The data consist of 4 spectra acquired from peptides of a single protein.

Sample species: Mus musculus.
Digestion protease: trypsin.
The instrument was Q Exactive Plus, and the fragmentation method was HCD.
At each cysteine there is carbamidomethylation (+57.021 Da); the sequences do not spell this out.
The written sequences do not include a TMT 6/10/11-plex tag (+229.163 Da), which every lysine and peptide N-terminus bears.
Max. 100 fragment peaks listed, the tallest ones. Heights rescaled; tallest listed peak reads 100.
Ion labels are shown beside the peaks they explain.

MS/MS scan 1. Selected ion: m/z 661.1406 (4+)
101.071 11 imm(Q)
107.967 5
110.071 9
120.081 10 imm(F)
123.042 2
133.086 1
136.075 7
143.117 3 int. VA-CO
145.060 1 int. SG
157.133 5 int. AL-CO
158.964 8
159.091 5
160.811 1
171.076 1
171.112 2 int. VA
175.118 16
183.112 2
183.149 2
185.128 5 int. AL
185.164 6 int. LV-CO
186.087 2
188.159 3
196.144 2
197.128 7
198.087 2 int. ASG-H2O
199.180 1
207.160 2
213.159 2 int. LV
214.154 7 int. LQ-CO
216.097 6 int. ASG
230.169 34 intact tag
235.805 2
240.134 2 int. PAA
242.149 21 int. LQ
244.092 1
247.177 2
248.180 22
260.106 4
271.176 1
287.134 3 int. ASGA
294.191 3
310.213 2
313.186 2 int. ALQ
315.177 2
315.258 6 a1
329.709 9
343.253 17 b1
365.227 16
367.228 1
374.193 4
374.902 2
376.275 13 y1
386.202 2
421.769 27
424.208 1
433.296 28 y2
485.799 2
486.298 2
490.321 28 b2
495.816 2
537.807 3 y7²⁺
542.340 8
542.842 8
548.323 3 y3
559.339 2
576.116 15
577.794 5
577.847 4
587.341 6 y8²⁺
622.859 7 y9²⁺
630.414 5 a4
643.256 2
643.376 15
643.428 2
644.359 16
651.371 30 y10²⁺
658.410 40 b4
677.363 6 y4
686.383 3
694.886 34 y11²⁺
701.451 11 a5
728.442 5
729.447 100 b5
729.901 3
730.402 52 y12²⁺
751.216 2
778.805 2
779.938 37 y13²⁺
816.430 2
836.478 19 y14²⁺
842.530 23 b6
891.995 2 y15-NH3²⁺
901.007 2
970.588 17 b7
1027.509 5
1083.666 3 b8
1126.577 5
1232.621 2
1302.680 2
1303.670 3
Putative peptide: IFPAALQLVASGAVQLREDGK (99%)

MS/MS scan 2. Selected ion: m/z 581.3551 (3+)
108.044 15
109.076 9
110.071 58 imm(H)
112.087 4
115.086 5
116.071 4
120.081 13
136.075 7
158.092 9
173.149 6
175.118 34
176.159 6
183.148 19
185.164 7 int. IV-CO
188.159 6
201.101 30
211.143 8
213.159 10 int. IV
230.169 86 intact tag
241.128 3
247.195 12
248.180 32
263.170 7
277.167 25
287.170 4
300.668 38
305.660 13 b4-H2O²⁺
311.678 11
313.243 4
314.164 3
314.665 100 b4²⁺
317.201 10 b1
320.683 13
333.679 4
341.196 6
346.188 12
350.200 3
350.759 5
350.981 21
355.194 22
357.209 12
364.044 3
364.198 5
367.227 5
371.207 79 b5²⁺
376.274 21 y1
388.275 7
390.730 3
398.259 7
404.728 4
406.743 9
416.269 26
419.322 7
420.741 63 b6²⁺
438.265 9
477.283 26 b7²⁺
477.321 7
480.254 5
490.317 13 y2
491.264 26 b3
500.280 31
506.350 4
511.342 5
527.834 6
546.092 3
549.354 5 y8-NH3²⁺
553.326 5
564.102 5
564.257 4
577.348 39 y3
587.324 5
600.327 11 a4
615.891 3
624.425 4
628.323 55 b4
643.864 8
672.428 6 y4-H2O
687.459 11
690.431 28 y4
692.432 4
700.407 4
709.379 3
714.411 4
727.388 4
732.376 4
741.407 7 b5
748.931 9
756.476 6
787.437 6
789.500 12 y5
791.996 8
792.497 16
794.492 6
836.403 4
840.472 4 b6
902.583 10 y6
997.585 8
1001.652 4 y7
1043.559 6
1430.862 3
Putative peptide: SSSHIVLVISNK (99%)

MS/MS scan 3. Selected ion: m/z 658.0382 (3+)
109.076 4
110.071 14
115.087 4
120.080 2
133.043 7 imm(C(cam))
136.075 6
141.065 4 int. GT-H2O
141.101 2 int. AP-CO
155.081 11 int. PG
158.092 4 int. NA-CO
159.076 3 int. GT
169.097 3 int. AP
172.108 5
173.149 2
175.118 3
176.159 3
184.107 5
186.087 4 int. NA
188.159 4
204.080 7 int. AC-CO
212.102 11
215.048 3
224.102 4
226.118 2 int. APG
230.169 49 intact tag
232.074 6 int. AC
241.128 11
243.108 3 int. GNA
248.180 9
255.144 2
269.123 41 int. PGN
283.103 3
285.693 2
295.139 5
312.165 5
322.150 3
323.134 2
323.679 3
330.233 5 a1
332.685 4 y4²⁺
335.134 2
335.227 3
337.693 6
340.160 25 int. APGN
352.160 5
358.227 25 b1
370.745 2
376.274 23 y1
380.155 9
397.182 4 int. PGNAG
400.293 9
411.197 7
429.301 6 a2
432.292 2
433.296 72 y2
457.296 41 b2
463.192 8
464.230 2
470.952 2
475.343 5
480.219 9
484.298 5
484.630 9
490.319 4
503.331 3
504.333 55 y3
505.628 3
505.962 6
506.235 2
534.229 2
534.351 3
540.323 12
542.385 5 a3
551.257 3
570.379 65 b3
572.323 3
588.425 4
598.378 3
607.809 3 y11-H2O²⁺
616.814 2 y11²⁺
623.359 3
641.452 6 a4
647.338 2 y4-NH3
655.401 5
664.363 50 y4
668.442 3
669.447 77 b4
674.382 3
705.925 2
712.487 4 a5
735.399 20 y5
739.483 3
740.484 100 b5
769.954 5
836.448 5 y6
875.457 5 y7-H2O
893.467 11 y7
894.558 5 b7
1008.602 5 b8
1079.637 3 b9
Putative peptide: QVLVAPGNAGTACAGK (99%)

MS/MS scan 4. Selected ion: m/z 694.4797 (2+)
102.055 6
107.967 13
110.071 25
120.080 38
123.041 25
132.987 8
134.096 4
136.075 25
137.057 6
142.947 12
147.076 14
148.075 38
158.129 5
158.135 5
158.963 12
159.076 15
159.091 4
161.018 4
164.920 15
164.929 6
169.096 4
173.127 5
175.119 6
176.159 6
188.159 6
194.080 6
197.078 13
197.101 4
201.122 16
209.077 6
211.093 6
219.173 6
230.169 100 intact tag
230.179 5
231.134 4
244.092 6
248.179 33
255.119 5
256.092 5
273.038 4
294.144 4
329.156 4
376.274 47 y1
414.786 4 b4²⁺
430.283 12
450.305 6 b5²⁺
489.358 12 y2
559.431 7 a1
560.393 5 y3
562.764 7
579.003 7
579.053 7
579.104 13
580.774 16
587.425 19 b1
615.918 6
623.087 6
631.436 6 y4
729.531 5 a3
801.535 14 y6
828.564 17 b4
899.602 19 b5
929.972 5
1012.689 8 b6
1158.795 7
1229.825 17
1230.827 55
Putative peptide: KGLAALK (95%)

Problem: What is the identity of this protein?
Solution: Trifunctional purine biosynthetic protein adenosine-3 (Gart, Q64737).

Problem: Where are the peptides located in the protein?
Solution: QVLVAPGNAGTACAGK (29-44), KGLAALK (405-411), SSSHIVLVISNK (833-844), IFPAALQLVASGAVQLREDGK (983-1003).

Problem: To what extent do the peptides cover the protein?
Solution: Sequence coverage is 6% (56 of 1010 residues).